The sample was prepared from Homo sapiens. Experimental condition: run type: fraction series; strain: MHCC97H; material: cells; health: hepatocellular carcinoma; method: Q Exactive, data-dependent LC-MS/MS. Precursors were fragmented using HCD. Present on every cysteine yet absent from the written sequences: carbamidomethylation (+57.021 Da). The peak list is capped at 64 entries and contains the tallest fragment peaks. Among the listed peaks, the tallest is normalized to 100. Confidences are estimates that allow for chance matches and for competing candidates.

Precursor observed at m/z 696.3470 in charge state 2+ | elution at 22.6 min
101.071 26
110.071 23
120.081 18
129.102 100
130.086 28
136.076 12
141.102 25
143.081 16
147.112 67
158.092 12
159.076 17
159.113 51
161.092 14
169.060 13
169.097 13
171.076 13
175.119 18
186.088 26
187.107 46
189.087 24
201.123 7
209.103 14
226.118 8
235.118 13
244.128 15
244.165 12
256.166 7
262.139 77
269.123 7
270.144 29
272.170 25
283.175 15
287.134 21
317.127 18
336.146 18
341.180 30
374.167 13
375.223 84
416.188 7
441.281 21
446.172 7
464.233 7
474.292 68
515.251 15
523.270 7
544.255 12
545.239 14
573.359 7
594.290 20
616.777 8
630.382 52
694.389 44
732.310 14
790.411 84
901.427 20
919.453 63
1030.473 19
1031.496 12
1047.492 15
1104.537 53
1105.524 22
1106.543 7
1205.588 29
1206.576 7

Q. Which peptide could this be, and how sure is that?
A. VSTGQECGVVLDK, probability 0.99

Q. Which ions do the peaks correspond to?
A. y1+ at 147.112 | y2+ at 262.139 | y3+ at 375.223 | y4+ at 474.292 | y5+ at 573.359 | y6+ at 630.382 | y7+ at 790.411 | y8+ at 919.453 | y10+ at 1104.537 | y11+ at 1205.588 | b2+ at 187.107 | y1-H2O+ at 129.102 | y1-NH3+ at 130.086 | y2-H2O+ at 244.128 | y9-H2O++ at 515.251 | y10-NH3++ at 544.255 | y11-H2O++ at 594.290 | b2-H2O+ at 169.097 | b3-H2O+ at 270.144 | a2+ at 159.113 | internal GQ-CO at 158.092 | internal TG at 159.076 | internal ST-CO at 161.092 | internal ST-H2O at 171.076 | internal GQ at 186.088 | internal ST at 189.087 | internal GVV at 256.166 | internal TGQ-H2O at 269.123 | internal TGQ at 287.134 | internal CGV at 317.127 | internal STGQ at 374.167 | internal ECGV at 446.172 | immonium Q at 101.071